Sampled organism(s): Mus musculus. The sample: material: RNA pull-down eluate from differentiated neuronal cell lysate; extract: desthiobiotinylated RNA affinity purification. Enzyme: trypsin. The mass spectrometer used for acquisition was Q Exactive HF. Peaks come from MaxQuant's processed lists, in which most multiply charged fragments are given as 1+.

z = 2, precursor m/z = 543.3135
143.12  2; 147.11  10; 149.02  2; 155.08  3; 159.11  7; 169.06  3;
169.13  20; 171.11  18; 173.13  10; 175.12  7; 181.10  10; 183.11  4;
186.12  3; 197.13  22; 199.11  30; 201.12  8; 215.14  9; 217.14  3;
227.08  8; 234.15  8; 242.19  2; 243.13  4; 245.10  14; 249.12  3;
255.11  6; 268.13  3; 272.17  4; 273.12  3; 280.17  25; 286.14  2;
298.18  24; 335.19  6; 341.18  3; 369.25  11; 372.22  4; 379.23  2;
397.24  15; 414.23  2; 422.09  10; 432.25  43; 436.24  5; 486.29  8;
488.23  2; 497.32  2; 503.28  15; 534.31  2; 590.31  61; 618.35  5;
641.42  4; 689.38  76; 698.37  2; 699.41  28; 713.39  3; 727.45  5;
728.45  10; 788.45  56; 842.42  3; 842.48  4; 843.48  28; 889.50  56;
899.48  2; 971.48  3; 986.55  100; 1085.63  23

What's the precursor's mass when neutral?
1084.612 Da, obtained as 2 × (m/z − 1.00728).

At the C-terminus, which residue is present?
Lysine (K)

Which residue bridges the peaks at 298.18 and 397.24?
The spacing comes out at 99.06. That corresponds to valine (V), residue mass 99.07.

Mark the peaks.
147.11 → y1+ +K
234.15 → y2+ +S
335.19 → y3+ +T
432.25 → y4+ +P
503.28 → y5+ +A
590.31 → y6+ +S
689.38 → y7+ +V
788.45 → y8+ +V
889.50 → y9+ +T
986.55 → y10+ +P
197.13 → b2+ +VP
298.18 → b3+ +T
397.24 → b4+ +V
414.23 → y4-H2O+
280.17 → b3-H2O+
379.23 → b4-H2O+
169.13 → a2+
369.25 → a4+
534.31 → p-H2O++
171.11 → int(PT-CO)
173.13 → int(TV-CO)
181.10 → int(PT-H2O)
183.11 → int(TV-H2O)
199.11 → int(PT)
201.12 → int(TV)
268.13 → int(PTS-H2O)
286.14 → int(PTS)

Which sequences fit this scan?
VPTVVSAPTSK (very high)

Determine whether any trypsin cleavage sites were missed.
Missed sites: 0.